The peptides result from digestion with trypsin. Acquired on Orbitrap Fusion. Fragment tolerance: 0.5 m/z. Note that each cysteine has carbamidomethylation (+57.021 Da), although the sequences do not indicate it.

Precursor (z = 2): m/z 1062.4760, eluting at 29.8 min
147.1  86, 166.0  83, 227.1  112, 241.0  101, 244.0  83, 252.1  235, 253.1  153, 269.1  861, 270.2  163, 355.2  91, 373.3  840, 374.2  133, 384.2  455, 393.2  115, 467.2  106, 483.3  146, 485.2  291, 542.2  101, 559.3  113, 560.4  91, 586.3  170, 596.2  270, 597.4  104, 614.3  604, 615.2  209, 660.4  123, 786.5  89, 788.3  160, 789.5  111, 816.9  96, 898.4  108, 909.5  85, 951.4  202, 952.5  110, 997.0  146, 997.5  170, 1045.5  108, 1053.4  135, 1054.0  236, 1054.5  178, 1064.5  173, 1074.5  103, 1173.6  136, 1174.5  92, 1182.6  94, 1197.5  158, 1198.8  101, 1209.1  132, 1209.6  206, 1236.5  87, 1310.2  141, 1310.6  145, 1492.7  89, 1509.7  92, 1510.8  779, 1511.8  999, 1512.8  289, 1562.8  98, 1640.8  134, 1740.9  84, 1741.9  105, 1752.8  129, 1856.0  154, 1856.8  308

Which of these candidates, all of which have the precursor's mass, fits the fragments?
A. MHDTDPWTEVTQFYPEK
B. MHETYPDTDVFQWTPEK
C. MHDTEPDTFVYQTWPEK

C - MHDTEPDTFVYQTWPEK.

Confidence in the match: 99%
Ions assigned:
  147.1 y1
  241.0 a2
  252.1 b2-NH3
  269.1 b2
  355.2 y3-H2O
  373.3 y3
  374.2 y3+i
  384.2 b3
  467.2 b4-H2O
  485.2 b4
  542.2 y4-NH3
  559.3 y4
  586.3 a5
  596.2 b5-H2O
  597.4 b5-H2O+i
  614.3 b5
  615.2 b5+i
  660.4 y5
  788.3 y6
  909.5 b8-H2O
  951.4 y7
  952.5 y7+i
  997.0 y16^2
  1053.4 prec-H2O^2
  1074.5 b9
  1173.6 b10
  1174.5 b10+i
  1197.5 y9
  1492.7 y12-H2O
  1510.8 y12
  1740.9 y14
  1741.9 y14+i
  1856.0 y15